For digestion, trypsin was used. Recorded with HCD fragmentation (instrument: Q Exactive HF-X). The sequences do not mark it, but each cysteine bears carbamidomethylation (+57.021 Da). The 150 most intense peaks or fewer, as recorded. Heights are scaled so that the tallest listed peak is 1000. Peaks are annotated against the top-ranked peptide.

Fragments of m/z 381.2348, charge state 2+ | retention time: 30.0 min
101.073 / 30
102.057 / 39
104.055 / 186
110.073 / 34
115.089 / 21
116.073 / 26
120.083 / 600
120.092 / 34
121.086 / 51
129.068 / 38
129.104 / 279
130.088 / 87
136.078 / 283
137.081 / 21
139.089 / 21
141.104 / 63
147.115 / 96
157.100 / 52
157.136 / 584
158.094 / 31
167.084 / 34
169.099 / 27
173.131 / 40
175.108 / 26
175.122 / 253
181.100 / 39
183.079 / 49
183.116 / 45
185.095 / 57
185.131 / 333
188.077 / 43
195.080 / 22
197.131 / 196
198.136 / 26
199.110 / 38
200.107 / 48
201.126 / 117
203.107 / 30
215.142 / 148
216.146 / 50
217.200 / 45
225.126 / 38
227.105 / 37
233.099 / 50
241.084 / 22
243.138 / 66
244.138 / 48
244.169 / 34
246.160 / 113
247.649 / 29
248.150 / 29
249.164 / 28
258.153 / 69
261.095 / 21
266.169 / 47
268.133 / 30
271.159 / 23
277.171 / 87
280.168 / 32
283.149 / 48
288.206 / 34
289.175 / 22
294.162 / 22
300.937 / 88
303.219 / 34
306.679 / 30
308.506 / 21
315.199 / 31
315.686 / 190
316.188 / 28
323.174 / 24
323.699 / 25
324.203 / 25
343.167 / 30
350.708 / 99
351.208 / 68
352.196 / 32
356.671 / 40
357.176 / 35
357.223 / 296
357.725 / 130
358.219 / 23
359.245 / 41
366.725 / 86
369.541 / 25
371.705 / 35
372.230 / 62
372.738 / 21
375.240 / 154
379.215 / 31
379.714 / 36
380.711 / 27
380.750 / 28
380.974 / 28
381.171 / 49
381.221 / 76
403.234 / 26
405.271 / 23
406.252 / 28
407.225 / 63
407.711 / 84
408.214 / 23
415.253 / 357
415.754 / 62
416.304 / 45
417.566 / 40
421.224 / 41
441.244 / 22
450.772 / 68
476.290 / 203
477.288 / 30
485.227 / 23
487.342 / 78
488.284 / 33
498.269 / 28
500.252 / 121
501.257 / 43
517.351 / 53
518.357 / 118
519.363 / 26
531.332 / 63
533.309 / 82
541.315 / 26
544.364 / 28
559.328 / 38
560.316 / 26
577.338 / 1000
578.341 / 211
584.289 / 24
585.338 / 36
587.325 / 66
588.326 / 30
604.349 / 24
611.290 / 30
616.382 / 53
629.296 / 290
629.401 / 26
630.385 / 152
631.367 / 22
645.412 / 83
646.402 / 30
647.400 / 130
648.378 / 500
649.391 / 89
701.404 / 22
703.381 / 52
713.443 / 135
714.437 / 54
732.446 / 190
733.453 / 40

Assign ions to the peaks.
* 175.12 = y1 +R
* 288.21 = y2 +I
* 375.24 = y3 +S
* 476.29 = y4 +T
* 577.34 = y5 +T
* 289.18 = y5 2+
* 648.38 = y6 +A
* 185.13 = b2 +LA
* 158.09 = y1-NH3
* 559.33 = y5-H2O
* 560.32 = y5-NH3
* 280.17 = y5-H2O 2+
* 315.69 = y6-H2O 2+
* 157.14 = a2
* 372.23 = precursor-H2O 2+
* 316.19 = y6-H2O 2+ M+1
* 578.34 = y5 M+1

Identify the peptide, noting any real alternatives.
LATTSIR, probability 99%